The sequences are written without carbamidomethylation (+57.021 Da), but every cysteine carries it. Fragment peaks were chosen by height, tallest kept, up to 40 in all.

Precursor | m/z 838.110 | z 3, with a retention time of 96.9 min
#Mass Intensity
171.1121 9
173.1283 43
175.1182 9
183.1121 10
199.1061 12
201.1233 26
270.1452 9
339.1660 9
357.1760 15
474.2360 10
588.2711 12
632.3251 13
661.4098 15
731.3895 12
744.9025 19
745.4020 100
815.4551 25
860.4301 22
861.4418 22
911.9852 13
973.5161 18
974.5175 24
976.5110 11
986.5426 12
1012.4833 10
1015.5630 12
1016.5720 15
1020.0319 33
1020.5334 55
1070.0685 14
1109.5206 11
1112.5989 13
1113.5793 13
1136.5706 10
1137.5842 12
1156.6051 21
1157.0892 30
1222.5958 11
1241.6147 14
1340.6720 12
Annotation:
* 175.1182 = y1
* 661.4098 = y5
* 1112.5989 = y9
* 1241.6147 = y10
* 1340.6720 = y11
* 911.9852 = y15^2
* 976.5110 = y16^2
* 1020.0319 = y17^2
* 1156.6051 = y20^2
* 201.1233 = b2
* 183.1121 = b2-H2O
* 270.1452 = b3-H2O
* 357.1760 = b4-H2O
* 173.1283 = a2
* 1020.5334 = y17^2 iso1
Possible identities:
#1 VTSSVSELQQLVEGHQEPYLLR (90%)
Modifications: none
Theoretical neutral mass: 2511.2969 Da
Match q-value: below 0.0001
From protein: RUS family member 1 (RUSF1, G3N1G1)
Position in protein: 330-351
Organism: Bos taurus
Precursor neutral mass: 2511.308 Da
Order not fixed by the main ion series: V1-T2, S3-V5, L8-L11, G14-E17, P18-L21
Looks chimeric with: SIPTVNENLENYYLEVNELEK (3+), giving y5 632.3251, y6 731.3895, y7 860.4301, y8 973.5161

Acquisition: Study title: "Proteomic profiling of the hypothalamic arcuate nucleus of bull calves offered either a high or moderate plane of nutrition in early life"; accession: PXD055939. The biological material was derived from Bos taurus. Experimental condition: material: hypothalamic arcuate nucleus. Enzyme: trypsin. Acquisition: HCD on Q Exactive HF.